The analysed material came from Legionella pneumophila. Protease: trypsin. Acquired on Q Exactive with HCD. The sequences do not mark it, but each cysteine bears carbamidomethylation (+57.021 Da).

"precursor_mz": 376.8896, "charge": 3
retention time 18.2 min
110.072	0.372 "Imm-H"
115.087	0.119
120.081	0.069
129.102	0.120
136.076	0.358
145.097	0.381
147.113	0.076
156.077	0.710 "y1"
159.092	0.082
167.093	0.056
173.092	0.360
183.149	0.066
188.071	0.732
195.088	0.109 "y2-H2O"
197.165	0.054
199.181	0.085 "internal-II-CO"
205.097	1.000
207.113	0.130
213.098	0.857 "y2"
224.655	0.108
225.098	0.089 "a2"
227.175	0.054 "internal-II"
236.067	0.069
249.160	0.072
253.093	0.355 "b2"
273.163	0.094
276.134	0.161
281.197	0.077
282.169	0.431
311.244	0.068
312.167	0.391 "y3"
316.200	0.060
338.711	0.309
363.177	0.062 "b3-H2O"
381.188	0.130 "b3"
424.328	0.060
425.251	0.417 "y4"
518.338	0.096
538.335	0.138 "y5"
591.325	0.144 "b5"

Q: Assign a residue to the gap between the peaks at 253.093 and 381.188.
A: The observed gap, 128.095, agrees with the residue mass of lysine (K), 128.095.

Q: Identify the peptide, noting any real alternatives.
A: DHKPIILVGH
Match probability: 99%

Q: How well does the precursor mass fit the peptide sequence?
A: The expected m/z is 376.8890, making the error +1.6 ppm.

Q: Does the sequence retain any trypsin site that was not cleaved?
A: Missed cleavages: none.